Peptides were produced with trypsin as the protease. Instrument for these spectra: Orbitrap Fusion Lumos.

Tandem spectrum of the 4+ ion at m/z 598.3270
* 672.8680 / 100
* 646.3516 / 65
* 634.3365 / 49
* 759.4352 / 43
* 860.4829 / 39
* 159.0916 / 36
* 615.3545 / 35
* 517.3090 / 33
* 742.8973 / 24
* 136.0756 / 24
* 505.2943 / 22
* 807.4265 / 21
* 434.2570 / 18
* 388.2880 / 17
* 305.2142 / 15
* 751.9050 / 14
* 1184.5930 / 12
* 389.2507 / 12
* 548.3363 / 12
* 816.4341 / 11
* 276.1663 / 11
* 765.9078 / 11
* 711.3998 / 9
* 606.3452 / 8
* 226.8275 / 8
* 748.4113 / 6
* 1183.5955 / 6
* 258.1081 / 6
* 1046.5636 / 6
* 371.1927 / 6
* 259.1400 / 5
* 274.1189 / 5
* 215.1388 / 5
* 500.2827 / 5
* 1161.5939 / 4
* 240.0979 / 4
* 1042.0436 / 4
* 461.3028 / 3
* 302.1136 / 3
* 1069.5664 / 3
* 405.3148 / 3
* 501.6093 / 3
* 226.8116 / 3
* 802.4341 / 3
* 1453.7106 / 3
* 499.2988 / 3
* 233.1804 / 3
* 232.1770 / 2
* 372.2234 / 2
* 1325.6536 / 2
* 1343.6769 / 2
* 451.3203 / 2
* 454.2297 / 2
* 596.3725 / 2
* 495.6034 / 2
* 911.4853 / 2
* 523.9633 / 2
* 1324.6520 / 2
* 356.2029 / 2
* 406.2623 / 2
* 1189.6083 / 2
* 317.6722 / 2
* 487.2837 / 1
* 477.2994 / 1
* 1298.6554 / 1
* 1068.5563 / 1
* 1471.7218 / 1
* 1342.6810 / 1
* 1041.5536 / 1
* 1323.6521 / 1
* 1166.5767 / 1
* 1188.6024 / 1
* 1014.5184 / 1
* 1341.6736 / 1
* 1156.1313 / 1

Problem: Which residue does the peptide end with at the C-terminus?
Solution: Arginine (R)

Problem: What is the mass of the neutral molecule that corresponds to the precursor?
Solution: 2389.279 Da, the result of (m/z minus 1.00728) times 4.

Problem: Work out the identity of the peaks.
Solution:
mz,ion
276.1663,y2 +TR
389.2507,y3 +I
517.3090,y4 +Q
646.3516,y5 +E
759.4352,y6 +I
860.4829,y7 +T
1046.5636,y8 +W
1161.5939,y9 +D
434.2570,b1 +(+304.21)-E
505.2943,b2 +A
634.3365,b3 +E
615.3545,b5^2+ +YK(+304.21)
672.8680,b6^2+ +D
765.9078,b7^2+ +W
816.4341,b8^2+ +T
259.1400,y2-NH3
372.2234,y3-NH3
499.2988,y4-H2O
500.2827,y4-NH3
487.2837,b2-H2O
807.4265,b8-H2O^2+
406.2623,a1
477.2994,a2
606.3452,a3
215.1388,internal-TI
240.0979,internal-EQ-H2O
258.1081,internal-EQ
274.1189,internal-DW-CO
302.1136,internal-DW
371.1927,internal-IEQ
548.3363,internal-K(+304.21)D
596.3725,internal-YK(+304.21)
711.3998,internal-YK(+304.21)D
136.0756,imm. Y
159.0916,imm. W
305.2142,tag ion

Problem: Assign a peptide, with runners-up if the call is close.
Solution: (+304.21)-EAEYK(+304.21)DWTIEQITR - almost certain, 99%

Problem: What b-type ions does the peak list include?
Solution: b1, b2, b3, b5, b6, b7 and b8.